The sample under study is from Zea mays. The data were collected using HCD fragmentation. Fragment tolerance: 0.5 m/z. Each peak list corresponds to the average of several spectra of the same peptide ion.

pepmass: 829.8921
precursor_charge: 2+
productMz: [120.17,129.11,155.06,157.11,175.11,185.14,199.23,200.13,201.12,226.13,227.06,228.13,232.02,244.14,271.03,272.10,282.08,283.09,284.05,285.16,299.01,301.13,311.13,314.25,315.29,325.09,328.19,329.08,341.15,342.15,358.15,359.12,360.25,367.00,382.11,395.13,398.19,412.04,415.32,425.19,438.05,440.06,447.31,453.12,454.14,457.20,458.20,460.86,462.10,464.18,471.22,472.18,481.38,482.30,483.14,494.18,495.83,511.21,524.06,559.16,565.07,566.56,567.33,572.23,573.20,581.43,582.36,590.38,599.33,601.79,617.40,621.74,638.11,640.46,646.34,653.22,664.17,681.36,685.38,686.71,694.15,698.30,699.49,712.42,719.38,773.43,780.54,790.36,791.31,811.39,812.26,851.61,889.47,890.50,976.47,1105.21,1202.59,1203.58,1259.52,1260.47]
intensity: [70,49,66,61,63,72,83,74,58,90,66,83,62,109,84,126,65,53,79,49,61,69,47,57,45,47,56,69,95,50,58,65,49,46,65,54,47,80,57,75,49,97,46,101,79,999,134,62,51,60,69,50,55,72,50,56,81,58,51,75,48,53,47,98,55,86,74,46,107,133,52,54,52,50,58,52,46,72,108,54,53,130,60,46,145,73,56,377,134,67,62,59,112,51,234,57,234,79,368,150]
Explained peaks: 120.17: imm F | 155.06: b2-H2O+ | 157.11: y1-H2O+ | 175.11: y1+ | 244.14: a3+ | 272.10: b3+ | 382.11: b4-H2O+ | 440.06: b5-NH3+ | 457.20: y4+ or b5+ | 572.23: y5+ | 601.79: y11++ | 685.38: y13-H2O++ | 719.38: y6+ | 773.43: y7-NH3+ | 790.36: y7+ | 791.31: y7+ iso1 | 889.47: y8+ | 890.50: y8+ iso1 | 976.47: y9+ | 1202.59: y11+ | 1203.58: y11+ iso1 | 1259.52: y12+ | 1260.47: y12+ iso1
Interpretation: GDVQGPESVAFDPQGR (confident, 99%)
Modified residues: none | Elemental formula: C70H107N21O26 | Intensity explained: 45% | Cleavages seen: 9 of 15